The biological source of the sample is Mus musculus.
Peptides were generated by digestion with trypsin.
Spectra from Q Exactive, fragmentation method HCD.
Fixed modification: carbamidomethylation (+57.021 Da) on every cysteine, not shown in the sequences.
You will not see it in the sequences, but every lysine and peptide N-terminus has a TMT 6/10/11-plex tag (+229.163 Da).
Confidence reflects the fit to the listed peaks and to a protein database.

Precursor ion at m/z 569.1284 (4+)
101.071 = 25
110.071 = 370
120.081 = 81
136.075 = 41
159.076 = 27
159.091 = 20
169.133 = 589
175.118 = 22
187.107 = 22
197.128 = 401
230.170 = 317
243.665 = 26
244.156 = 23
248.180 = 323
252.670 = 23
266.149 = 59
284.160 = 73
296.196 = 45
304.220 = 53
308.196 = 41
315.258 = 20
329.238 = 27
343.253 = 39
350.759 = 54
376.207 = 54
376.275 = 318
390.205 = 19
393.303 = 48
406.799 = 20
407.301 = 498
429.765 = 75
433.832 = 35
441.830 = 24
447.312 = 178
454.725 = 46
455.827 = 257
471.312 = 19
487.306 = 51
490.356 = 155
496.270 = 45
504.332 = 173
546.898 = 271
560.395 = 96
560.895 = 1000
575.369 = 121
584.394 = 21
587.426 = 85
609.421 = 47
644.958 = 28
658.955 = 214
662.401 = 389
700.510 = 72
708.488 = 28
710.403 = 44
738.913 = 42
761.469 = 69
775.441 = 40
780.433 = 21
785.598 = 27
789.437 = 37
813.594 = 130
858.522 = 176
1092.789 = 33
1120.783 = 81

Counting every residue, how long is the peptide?
The peptide is 15 residues long.

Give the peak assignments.
y1 +K 376.28, y2 +Q 504.33, y2^2 252.67, y3 +A 575.37, y4 +S 662.40, y5 +V 761.47, y6 +P 858.52, y6^2 429.77, b1 +L 343.25, b2 +K 700.51, b2^2 350.76, b3 +L 813.59, b3^2 407.30, b4^2 +P 455.83, b6 +PI 1120.78, b6^2 560.90, b7^2 +P 609.42, b8^2 +V 658.96, b9^2 +V 708.49, y2-17 487.31, y2-17^2 244.16, b4-17^2 447.31, a1 315.26, a3 785.60, a6 1092.79, SA internal 159.08, PV-28 internal 169.13, VS internal 187.11, PV internal 197.13, PVS-18 internal 266.15, PVS internal 284.16, PVV internal 296.20, LPP internal 308.20, immonium Q 101.07, intact tag 230.17

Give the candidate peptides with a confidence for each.
LKLPPIPVVPVSAQK, confident